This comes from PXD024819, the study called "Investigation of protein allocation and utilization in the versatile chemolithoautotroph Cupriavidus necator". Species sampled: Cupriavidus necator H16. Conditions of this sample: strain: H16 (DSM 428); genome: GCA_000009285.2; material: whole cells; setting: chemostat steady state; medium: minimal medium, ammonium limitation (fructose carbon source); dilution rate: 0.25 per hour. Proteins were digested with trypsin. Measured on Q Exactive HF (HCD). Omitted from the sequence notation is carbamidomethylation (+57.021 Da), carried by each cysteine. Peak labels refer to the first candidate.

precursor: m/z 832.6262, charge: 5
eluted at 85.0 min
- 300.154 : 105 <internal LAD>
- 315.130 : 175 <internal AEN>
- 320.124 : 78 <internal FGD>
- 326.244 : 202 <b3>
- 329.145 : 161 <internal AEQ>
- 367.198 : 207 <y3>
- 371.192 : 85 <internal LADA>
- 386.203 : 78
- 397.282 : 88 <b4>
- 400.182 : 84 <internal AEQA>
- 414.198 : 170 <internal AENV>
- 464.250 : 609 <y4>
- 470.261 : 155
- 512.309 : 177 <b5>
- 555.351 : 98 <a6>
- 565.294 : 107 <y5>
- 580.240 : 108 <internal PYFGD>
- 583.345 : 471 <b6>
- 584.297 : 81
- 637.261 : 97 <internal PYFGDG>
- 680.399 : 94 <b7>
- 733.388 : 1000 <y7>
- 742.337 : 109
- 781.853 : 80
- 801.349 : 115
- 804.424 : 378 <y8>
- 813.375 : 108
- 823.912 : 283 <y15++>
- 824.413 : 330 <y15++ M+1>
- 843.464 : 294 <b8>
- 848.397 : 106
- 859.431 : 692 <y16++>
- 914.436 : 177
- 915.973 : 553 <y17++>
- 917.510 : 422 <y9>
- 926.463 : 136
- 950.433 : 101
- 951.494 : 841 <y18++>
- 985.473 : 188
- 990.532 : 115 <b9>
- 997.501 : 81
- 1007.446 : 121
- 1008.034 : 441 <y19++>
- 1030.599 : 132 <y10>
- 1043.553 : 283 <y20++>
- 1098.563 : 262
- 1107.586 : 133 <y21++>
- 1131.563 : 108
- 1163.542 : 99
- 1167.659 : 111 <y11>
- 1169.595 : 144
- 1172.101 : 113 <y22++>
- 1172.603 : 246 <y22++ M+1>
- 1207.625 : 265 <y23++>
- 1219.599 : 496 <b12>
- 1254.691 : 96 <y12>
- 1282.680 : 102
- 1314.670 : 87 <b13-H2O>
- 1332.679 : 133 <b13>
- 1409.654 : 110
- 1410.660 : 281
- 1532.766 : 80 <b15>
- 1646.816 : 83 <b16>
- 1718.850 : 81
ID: VLLADAPYFGDGLAENVAEQALAIANDYSHILAPATPYGK [99%]
Modifications: none | Precursor error: -0.1 ppm | Explained intensity: 79% | Backbone bonds with an ion: 29 of 39 | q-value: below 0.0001 | From protein: Electron transfer flavoprotein subunit alpha (fixB, Q0KDF9) | Order not shown by the fragments: V1-L3, G10-G12, A14-E15, N26-Y28, P34-A35, Y38-K40